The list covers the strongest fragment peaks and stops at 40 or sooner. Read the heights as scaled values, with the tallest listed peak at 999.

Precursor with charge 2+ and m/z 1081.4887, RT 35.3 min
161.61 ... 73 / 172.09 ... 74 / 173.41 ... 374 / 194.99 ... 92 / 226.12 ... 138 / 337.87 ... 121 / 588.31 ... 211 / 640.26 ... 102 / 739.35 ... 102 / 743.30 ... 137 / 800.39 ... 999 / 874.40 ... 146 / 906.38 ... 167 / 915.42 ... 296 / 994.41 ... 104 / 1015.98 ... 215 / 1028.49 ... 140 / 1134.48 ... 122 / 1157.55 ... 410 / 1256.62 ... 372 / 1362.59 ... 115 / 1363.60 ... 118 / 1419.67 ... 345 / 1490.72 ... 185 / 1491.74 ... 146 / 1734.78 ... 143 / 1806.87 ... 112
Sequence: MPGAADEAYVEIDPDNGEIR [near certain]
PTMs: none | Error: -0.2 ppm | Cleavages seen: 10 of 19 | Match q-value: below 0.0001 | Protein: Transcription termination/antitermination protein NusA (nusA, A0A0D8FWS4) | Position in protein: 41-60 | Taxon: Ferrimicrobium acidiphilum | Observed mass: 2160.963 Da
What each peak is: 588.31 = y5, 800.39 = y7, 915.42 = y8, 1028.49 = y9, 1157.55 = y10, 1256.62 = y11, 1419.67 = y12, 1490.72 = y13, 1734.78 = y15, 1015.98 = y19 2+, 743.30 = b8, 906.38 = b9, 1134.48 = b11, 1362.59 = b13, 226.12 = internal-PGA

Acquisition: Sample origin: Ferrimicrobium acidiphilum DSM 19497. Conditions of this sample: strain: DSM 19497; material: cells. The proteins had been digested by trypsin. Acquisition details: instrument Orbitrap Fusion, fragmentation HCD.